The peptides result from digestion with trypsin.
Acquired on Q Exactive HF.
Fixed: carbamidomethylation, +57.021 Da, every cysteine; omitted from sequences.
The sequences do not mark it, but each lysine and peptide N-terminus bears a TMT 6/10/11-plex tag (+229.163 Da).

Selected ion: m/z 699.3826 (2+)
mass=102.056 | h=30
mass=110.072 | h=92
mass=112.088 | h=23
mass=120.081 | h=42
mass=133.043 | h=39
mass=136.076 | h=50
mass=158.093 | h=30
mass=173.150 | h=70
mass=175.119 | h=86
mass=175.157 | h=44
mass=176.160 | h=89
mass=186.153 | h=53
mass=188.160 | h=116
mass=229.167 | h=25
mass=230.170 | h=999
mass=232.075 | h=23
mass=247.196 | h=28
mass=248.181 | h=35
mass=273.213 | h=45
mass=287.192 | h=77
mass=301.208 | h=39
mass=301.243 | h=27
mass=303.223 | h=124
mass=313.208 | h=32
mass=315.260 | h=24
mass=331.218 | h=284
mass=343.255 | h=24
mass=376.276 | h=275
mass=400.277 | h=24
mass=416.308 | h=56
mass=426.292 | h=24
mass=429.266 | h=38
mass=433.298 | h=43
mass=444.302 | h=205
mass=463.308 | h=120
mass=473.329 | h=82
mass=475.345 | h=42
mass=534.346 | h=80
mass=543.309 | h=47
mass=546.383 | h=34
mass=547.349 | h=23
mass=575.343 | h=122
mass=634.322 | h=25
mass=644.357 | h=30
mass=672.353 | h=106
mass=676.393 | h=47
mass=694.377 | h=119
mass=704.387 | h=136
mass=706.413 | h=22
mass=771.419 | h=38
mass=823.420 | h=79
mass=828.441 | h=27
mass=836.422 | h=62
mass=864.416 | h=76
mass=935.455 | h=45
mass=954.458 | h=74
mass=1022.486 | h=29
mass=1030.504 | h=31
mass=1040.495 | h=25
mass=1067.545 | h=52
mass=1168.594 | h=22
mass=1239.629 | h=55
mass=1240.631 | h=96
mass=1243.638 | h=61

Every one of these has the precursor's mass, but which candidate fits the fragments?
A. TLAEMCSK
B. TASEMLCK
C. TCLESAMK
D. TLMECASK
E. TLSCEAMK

Candidate D.

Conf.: firm, 99%
Peak annotations:
376.276	y1
463.308	y2
534.346	y3
694.377	y4
823.420	y5
954.458	y6
1067.545	y7
331.218	b1
444.302	b2
575.343	b3
704.387	b4
864.416	b5
935.455	b6
1022.486	b7
426.292	b2-H2O
303.223	a1
416.308	a2
547.349	a3
676.393	a4
836.422	a5
102.056	imm. E
133.043	imm. C(cam)
230.170	intact tag